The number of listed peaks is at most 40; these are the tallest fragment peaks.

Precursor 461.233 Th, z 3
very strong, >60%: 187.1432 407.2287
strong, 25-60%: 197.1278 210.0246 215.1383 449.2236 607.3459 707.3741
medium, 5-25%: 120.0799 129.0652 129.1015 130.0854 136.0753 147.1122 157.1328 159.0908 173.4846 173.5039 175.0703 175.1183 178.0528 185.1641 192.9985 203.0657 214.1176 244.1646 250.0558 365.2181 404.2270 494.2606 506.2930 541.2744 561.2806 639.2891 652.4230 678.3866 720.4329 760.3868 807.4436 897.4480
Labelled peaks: 129.1015 (y1-H2O), 130.0854 (y1-NH3), 147.1122 (y1), 159.0908 (immonium W), 541.2744 (y4), 639.2891 (b5-H2O), 707.3741 (y6-H2O)
Candidate sequences:
1. QQWVDAIEQHK: toss-up
Neutral mass: 1380.677 Da

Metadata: The sample was prepared from Mus musculus. enzyme=trypsin. These are HCD spectra acquired on Orbitrap Fusion Lumos.